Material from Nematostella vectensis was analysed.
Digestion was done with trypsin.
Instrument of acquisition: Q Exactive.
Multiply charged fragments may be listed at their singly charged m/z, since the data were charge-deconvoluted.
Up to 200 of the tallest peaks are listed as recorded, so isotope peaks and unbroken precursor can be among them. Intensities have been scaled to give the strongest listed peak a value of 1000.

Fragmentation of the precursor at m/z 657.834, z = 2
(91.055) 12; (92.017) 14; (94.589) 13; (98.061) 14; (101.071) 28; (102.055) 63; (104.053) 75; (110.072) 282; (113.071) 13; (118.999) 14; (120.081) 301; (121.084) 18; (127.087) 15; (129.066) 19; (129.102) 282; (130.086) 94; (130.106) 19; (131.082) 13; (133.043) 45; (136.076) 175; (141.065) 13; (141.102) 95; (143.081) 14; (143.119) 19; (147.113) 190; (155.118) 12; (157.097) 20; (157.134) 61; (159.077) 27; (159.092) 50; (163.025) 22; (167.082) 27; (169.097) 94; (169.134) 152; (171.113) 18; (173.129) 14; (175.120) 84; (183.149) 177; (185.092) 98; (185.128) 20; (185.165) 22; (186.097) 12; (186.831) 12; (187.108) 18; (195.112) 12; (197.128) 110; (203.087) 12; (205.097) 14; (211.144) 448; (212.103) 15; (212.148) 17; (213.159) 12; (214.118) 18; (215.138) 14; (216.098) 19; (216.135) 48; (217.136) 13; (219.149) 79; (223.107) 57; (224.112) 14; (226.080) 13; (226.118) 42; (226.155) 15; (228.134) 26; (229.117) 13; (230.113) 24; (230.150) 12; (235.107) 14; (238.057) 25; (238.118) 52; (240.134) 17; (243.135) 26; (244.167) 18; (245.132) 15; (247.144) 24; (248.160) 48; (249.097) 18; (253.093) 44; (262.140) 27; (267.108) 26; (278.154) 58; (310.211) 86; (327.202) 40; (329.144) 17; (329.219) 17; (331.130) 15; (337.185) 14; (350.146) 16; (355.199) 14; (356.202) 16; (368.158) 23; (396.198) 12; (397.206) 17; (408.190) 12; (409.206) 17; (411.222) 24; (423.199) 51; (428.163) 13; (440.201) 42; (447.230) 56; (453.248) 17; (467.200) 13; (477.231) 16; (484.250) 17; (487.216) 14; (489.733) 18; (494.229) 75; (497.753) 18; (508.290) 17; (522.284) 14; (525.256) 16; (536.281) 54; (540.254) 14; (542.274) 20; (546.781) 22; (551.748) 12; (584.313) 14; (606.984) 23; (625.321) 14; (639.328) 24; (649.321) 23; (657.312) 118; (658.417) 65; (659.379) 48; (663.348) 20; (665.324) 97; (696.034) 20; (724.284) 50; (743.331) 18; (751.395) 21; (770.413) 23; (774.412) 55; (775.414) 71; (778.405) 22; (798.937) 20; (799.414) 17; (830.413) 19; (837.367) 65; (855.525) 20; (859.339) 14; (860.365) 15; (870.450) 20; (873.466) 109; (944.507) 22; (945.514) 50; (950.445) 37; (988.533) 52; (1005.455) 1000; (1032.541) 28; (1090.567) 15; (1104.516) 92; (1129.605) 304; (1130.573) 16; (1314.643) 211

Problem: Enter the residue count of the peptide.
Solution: 12 residues.

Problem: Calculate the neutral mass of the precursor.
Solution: M = (m/z − 1.00728) × 2 = 1313.653 Da.

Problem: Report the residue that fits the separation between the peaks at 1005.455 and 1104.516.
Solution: The gap amounts to 99.061; the matching residue is valine (V) at residue mass 99.068.

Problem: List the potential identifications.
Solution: LPVPALDDTMDK
Chance of being right: 99%

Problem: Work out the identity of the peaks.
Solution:
| m/z | ion |
|---|---|
| 147.113 | y1 |
| 262.140 | y2 |
| 494.229 | y4 |
| 724.284 | y6 |
| 837.367 | y7 |
| 1005.455 | y9 |
| 1104.516 | y10 |
| 211.144 | b2 |
| 310.211 | b3 |
| 129.102 | y1-H2O |
| 130.086 | y1-NH3 |
| 183.149 | a2 |
| 649.321 | precursor-NH3++ |
| 397.206 | int(PALD) |
| 104.053 | immonium M |
| 130.106 | y1-H2O isotope |
| 212.148 | b2 isotope |

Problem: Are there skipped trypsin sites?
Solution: None present.